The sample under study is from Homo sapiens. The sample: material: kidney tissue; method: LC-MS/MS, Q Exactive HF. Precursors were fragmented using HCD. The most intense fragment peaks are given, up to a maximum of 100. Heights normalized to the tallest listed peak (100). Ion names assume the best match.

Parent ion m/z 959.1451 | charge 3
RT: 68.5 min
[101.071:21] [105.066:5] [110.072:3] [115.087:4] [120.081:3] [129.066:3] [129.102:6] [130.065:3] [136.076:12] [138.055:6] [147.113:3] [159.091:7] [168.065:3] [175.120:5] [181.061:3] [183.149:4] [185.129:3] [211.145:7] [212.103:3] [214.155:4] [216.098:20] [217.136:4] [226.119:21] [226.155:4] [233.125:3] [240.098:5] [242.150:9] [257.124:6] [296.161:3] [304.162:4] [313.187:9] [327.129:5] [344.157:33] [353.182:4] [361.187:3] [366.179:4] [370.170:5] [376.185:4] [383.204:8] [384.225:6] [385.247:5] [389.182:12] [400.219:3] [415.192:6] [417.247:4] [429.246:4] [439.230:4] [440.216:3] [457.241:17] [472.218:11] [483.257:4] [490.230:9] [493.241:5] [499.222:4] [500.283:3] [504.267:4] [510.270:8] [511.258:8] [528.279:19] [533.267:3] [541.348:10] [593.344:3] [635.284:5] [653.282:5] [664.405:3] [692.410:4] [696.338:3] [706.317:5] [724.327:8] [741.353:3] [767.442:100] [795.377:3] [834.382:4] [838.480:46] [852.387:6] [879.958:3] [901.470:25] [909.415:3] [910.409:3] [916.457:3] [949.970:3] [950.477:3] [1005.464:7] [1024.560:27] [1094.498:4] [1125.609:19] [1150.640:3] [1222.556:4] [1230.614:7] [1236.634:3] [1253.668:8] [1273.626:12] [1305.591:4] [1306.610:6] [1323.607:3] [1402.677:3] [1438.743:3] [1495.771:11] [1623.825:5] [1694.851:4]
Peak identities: 385.247: y4, 541.348: y5, 767.442: y7, 384.225: y7 2+, 838.480: y8, 1024.560: y9, 1125.609: y10, 1253.668: y11, 1438.743: y13, 1495.771: y14, 1623.825: y15, 1694.851: y16, 216.098: b2, 344.157: b3, 457.241: b4, 528.279: b5, 916.457: b8, 504.267: y9-NH3 2+, 1236.634: y11-NH3, 327.129: b3-NH3, 439.230: b4-H2O, 440.216: b4-NH3, 510.270: b5-H2O, 429.246: a4, 500.283: a5, 183.149: PL-CO internal, 185.129: LA internal, 211.145: PL internal, 214.155: QL-CO internal, 226.119: PQ internal, 242.150: QL internal, 257.124: QQ internal, 313.187: QLA internal, 383.204: PER internal, 389.182: PQY internal, 415.192: GQQT internal, 490.230: PQYT internal, 499.222: YTYA internal, 593.344: PERPL internal, 692.410: PERPLV internal, 724.327: PQYTYA internal, 101.071: Imm-Q, 136.076: Imm-Y, 159.091: Imm-W
Proposed peptide: SQQLAPQYTYAQGGQQTWAPERPLVG with an M+1 precursor (high)
Molecular formula: C128H192N36O40
Theoretical neutral mass: 2873.4097 Da
Bonds covered: 16 of 25
Stretches of unproven order: S1-Q2, P6-Y8, T9-Y10, G14-Q15, P20-E21, P23-G26